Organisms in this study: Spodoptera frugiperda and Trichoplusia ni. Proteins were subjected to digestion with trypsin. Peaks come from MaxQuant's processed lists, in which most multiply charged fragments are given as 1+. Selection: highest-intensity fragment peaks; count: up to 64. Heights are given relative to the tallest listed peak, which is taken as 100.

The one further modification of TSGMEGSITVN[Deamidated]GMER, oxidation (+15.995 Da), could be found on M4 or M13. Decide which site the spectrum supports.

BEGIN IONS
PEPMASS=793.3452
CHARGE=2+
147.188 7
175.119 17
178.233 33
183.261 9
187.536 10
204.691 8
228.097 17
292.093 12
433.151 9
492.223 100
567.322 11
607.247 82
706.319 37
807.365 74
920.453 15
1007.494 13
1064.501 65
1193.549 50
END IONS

M4 fits y4 at 492.223, y5 at 607.247 and y7 at 807.365; the alternative, M13, fails to. M4 is the modified position, so the peptide reads TSGM[Oxidation]EGSITVN[Deamidated]GMER.

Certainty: 0.99
Marked peaks: 175.12 (y1), 492.22 (y4), 607.25 (y5), 706.32 (y6), 807.37 (y7), 920.45 (y8), 1007.49 (y9), 1064.50 (y10), 1193.55 (y11), 228.10 (b3-H2O)